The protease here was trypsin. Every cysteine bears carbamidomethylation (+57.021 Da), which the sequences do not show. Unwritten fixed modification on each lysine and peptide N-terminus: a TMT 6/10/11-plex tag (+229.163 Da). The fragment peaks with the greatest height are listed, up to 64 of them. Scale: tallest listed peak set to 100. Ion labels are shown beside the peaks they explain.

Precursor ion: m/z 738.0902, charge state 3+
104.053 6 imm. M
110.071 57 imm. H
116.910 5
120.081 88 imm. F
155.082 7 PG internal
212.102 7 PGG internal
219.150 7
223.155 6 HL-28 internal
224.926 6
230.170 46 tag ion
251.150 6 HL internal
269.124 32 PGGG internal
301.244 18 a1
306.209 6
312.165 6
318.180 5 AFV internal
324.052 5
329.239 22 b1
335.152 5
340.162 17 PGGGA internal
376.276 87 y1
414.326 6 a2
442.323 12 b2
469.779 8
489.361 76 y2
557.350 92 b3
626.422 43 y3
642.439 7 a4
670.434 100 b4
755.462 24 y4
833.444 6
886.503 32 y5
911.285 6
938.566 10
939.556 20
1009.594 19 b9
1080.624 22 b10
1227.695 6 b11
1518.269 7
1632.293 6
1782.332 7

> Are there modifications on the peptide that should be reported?
No, there is none to report.

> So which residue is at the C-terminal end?
Residue: lysine (K).

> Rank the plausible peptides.
1) VIDLPGGGAAFVMEHLK, confident, 99%

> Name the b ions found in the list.
b1, b2, b3, b4, b9, b10 and b11.

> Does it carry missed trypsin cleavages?
None.

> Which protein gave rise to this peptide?
Fructosamine-3-kinase (FN3K, Q9H479), residues 76 to 92.

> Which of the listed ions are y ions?
y1, y2, y3, y4 and y5.